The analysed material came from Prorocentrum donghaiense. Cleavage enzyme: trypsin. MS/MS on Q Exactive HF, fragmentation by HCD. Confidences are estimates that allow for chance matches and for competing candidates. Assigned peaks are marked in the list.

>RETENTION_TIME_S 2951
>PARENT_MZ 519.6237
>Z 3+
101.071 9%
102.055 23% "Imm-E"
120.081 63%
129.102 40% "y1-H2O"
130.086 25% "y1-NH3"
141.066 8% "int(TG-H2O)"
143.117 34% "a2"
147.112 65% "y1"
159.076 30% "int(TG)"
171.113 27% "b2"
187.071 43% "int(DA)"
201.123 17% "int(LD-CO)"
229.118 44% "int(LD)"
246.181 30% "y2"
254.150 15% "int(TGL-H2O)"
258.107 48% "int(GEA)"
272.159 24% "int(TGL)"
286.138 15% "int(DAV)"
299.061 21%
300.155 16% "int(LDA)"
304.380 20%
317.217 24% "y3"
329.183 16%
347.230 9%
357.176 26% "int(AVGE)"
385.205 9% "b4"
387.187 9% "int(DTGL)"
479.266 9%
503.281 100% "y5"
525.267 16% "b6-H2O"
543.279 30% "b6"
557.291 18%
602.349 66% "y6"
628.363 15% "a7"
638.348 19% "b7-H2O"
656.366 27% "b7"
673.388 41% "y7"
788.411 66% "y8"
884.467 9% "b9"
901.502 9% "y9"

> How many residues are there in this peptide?
Length: 16 residues.

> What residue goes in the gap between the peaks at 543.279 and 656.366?
It works out to 113.087, which fits leucine or isoleucine (L/I) (residue mass 113.084).

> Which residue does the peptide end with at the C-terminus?
K, lysine.

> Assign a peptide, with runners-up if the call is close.
LGVDTGLLDAVGEAVK (0.99)

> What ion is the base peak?
The peak at m/z 503.281 belongs to y5, i.e. the last 5 residues (GEAVK), charge 1+.

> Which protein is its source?
Delta-aminolevulinic acid dehydratase (PCOR1329_LOCUS72525, A0ABN9X1D5, Prorocentrum cordatum), residues 286 to 301.